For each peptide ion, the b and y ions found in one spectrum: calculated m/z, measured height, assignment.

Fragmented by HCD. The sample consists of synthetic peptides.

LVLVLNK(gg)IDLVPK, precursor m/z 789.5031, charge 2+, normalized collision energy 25
147.113 30 y1
213.160 280 b2
244.166 999 y2
326.244 340 b3
343.234 180 y3
425.312 290 b4
456.318 80 y4
538.396 80 b5
571.345 130 y5
577.351 70 y9^2
626.885 200 y10^2
652.439 40 b6
683.427 529 y11^2
684.429 120 y6
732.961 80 y12^2
894.577 70 b7
926.567 100 y7
1007.661 80 b8
1040.610 440 y8
1122.688 140 b9
1153.694 539 y9
1235.772 130 b10
1252.762 270 y10
1334.841 579 b11
1365.846 120 y11

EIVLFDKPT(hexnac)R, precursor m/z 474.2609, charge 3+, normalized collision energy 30
175.119 130 y1
243.134 420 b2
342.202 150 b3
352.701 160 y4^2
410.214 150 y5^2
483.748 809 y6^2
540.290 999 y7^2
576.299 659 y3
589.824 480 y8^2
704.394 340 y4
819.421 380 y5
966.489 300 y6

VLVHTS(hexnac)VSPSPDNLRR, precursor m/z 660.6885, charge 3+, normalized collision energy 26
175.119 70 y1
213.160 509 b2
279.677 310 y4^2
312.228 50 b3
449.287 210 b4
477.759 70 y8^2
521.275 80 y9^2
550.335 130 b5
558.347 60 y4
570.810 80 y10^2
715.865 250 y11^2
766.389 709 y12^2
834.919 999 y13^2
884.453 719 y14^2

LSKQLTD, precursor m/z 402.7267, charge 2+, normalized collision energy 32
134.045 609 y1
201.123 200 b2
235.092 589 y2
329.218 130 b3
457.277 999 b4
476.235 150 y4
570.361 190 b5
604.330 380 y5
691.362 949 y6

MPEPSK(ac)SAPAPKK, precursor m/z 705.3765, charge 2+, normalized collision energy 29
147.113 120 y1
229.101 140 b2
358.143 529 b3
372.261 240 y3
478.282 30 y9^2
526.809 729 y10^2
540.350 190 y5
591.330 80 y11^2
611.388 60 y6
639.856 689 y12^2
698.420 130 y7
799.365 20 b7
868.525 40 y8
870.403 70 b8
955.557 80 y9
1038.492 260 b10
1052.610 999 y10
1181.652 180 y11
1278.705 160 y12

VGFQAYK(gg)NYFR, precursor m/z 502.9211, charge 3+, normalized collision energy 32
157.097 160 b2
175.119 210 y1
304.166 60 b3
322.187 330 y2
421.219 110 y5^2
432.224 50 b4
485.251 410 y3
502.751 160 y6^2
503.261 140 b5
538.270 80 y7^2
593.288 310 b9^2
599.294 999 y4
602.299 50 y8^2
666.325 40 b6
675.833 90 y9^2
704.344 50 y10^2
841.432 490 y5
908.462 20 b7
1004.495 509 y6
1075.532 719 y7
1203.591 130 y8

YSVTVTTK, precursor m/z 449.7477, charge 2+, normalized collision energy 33
147.113 260 y1
248.160 420 y2
251.103 330 b2
349.208 919 y3
448.277 330 y4
451.219 10 b4
549.324 849 y5
648.393 709 y6
735.425 999 y7

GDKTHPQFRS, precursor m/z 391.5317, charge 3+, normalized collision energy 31
173.056 80 b2
270.132 40 b5^2
301.151 20 b3
317.669 999 y5^2
386.198 170 y6^2
402.198 60 b4
409.219 360 y3
436.722 140 y7^2
500.770 150 y8^2
537.278 539 y4
539.257 110 b5
558.283 30 y9^2
634.331 799 y5
771.390 50 y6
872.437 20 y7

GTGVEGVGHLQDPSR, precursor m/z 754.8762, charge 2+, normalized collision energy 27
175.119 40 y1
216.098 30 b3
315.166 70 b4
359.204 999 y3
444.209 50 b5
455.230 30 y8^2
474.231 110 y4
501.230 30 b6
504.765 10 y9^2
533.275 170 y10^2
597.797 160 y11^2
600.299 70 b7
602.289 150 y5
647.331 60 y12^2
657.320 20 b8
675.842 210 y13^2
715.373 190 y6
726.365 50 y14^2
794.379 110 b9
852.432 160 y7
907.463 100 b10
909.454 559 y8
1008.522 80 y9
1035.522 90 b11
1065.544 300 y10
1150.549 619 b12
1194.586 230 y11
1334.634 10 b14
1350.676 20 y13

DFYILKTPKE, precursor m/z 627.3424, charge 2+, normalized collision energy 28
148.060 80 y1
263.103 749 b2
276.155 130 y2
358.221 10 y6^2
373.208 529 y3
414.763 70 y7^2
426.166 999 b3
474.256 300 y4
496.295 639 y8^2
539.250 330 b4
553.816 20 b9^2
569.829 170 y9^2
602.351 410 y5
652.334 90 b5
715.435 759 y6
828.519 519 y7
881.477 130 b7
978.529 20 b8
991.582 280 y8

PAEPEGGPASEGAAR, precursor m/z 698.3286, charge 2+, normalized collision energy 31
169.097 599 b2
175.119 40 y1
246.156 30 y2
298.140 999 b3
317.193 10 y3
374.215 120 y4
379.693 60 y8^2
395.193 30 b4
408.204 20 y9^2
501.236 10 y11^2
503.257 60 y5
524.235 50 b5
549.762 879 y12^2
581.257 30 b6
590.289 110 y6
614.284 70 y13^2
638.278 30 b7
661.326 20 y7
758.379 200 y8
815.401 110 y9
872.422 260 y10
1001.465 80 y11
1098.517 789 y12
1227.560 60 y13
1298.597 40 y14

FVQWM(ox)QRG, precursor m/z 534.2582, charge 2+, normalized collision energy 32
232.140 120 y2
247.144 440 b2
254.121 40 y4^2
347.160 50 y5^2
360.199 320 y3
375.203 230 b3
411.190 130 y6^2
460.724 50 y7^2
507.234 420 y4
561.282 20 b4
693.314 839 y5
821.372 999 y6
920.441 80 y7